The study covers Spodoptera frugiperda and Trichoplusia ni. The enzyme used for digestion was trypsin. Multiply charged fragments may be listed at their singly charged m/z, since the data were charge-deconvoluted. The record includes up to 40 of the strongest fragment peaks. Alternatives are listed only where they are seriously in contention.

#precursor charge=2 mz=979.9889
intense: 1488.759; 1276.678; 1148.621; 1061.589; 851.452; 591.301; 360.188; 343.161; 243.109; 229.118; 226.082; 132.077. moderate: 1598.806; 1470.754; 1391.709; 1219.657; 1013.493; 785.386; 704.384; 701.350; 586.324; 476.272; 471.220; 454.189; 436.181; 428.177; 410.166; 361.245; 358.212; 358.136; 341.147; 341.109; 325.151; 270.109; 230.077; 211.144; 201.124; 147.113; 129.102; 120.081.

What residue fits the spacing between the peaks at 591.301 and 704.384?
Gap: 113.083 | Match: leucine or isoleucine (L/I) | Residue mass: 113.084

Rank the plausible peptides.
1) LDNQPN(deam)GASPLFIDDTLK, probability 0.99

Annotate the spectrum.
| m/z | ion |
|---|---|
| 120.08 | immonium F |
| 129.10 | y1-H2O |
| 147.11 | y1 |
| 201.12 | a2 |
| 211.14 | int. PL |
| 229.12 | b2 |
| 230.08 | int. DN |
| 243.11 | int. NQ |
| 270.11 | int. PN(deam)G |
| 325.15 | b3-H2O |
| 341.15 | int. QPN(deam) |
| 343.16 | b3 |
| 358.14 | int. DNQ |
| 358.21 | int. PLF |
| 361.25 | y3 |
| 428.18 | int. PN(deam)GAS |
| 454.19 | b4-NH3 |
| 471.22 | b4 |
| 476.27 | y4 |
| 586.32 | int. PLFID |
| 591.30 | y5 |
| 701.35 | int. PLFIDD |
| 704.38 | y6 |
| 851.45 | y7 |
| 1061.59 | y9 |
| 1148.62 | y10 |
| 1219.66 | y11 |
| 1276.68 | y12 |
| 1391.71 | y13 |
| 1470.75 | y14-H2O |
| 1488.76 | y14 |
| 1598.81 | y15-H2O |

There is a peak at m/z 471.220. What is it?
What appears at m/z 471.220 is b4, namely the first 4 residues (LDNQ), charge 1+.

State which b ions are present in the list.
b2, b3 and b4.